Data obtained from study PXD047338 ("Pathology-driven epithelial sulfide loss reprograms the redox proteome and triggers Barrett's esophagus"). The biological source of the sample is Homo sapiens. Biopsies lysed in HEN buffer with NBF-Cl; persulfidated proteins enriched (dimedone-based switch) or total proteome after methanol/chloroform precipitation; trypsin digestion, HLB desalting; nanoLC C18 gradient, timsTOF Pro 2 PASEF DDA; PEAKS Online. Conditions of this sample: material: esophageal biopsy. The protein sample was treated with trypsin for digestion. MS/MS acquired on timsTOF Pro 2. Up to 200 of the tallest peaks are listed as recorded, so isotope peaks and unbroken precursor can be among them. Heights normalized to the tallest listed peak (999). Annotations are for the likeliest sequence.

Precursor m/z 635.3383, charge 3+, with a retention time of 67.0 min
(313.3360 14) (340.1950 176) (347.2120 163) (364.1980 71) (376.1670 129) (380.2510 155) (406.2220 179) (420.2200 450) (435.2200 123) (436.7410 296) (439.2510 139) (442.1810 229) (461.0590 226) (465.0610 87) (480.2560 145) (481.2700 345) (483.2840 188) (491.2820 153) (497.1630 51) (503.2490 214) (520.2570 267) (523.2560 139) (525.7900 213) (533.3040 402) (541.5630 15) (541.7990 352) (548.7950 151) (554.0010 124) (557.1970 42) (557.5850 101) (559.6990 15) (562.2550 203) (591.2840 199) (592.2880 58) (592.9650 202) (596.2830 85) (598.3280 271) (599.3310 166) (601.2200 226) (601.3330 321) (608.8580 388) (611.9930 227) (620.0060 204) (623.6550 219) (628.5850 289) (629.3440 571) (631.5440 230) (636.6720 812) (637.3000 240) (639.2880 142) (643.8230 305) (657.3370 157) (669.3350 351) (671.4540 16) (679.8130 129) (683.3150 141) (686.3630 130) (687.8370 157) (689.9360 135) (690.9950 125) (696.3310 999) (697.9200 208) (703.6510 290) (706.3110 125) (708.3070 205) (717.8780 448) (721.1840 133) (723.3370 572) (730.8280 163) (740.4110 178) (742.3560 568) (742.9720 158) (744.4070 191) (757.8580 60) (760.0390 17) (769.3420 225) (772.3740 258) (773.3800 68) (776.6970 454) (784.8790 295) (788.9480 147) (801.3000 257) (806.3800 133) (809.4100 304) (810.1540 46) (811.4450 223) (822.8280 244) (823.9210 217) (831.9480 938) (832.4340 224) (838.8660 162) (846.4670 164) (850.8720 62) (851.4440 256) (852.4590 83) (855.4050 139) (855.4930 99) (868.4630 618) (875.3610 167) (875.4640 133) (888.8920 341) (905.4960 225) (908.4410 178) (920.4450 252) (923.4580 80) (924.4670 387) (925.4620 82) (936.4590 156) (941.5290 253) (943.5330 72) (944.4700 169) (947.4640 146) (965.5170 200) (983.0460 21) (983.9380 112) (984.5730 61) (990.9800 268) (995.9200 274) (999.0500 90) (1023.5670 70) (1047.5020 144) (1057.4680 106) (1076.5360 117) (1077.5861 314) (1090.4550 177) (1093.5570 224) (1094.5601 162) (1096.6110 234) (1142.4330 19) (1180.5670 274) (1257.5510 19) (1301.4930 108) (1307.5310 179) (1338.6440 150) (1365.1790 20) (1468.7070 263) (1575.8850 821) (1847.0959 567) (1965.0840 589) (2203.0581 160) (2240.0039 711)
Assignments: 406.2220 -> b8^2+, 420.2200 -> y4, 491.2820 -> b10^2+, 533.3040 -> y5, 629.3440 -> prec-18^3+, 686.3630 -> b13^2+, 696.3310 -> y6, 740.4110 -> b7, 809.4100 -> y7, 811.4450 -> b8, 831.9480 -> y16^2+, 851.4440 -> b9-17, 868.4630 -> b9, 923.4580 -> y8, 1076.5360 -> y10-17, 1077.5861 -> b11-18, 1093.5570 -> y10, 1094.5601 -> y10 iso1
Best match: QISRPSAAGINLM[Dioxidation]IGSTR
Reliability: 90%
Other candidates: n/a
PTMs: dioxidation on M13 | Formula: C78H138N26O27S | Calculated mass: 1902.9945 Da | Error: -0.8 ppm | Share of listed intensity explained: 20% | Bond coverage: 9 of 17 | Taxon: Homo sapiens | Residues the ladder does not order: Q1-I2, S3-A7, G15-R18